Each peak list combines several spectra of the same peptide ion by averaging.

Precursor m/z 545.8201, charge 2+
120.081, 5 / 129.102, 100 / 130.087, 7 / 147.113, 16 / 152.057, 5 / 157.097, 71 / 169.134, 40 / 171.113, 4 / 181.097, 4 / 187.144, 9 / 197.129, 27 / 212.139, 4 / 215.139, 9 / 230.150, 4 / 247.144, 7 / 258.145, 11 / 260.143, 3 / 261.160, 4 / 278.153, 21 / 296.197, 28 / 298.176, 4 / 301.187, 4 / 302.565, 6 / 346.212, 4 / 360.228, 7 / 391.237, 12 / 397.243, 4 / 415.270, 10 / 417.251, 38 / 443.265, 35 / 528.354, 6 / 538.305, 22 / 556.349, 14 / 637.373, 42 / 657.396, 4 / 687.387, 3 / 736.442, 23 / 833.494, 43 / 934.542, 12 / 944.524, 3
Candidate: [Carbamyl]-ITPVVFIMK (99%)
Modified residues: carbamylation on the N-terminus
Theoretical neutral mass: 1089.6256 Da
Bonds covered: 8 of 8
Interpreted peaks: 147.113 y1, 278.153 y2, 391.237 y3, 538.305 y4, 637.373 y5, 736.442 y6, 833.494 y7, 417.251 y7²⁺, 934.542 y8, 157.097 b1, 258.145 b2, 944.524 b8, 130.087 y1-NH3, 260.143 y2-H2O, 129.102 a1, 230.150 a2, 169.134 int(PV-CO), 197.129 int(PV), 247.144 int(VF), 261.160 int(FI), 296.197 int(PVV), 298.176 int(TPV), 346.212 int(VVF), 360.228 int(VFI), 397.243 int(TPVV), 443.265 int(PVVF), 556.349 int(PVVFI), 687.387 int(PVVFIM), 120.081 imm. F

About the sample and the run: Sampled organism(s): Escherichia coli. Fragment ions were generated by HCD.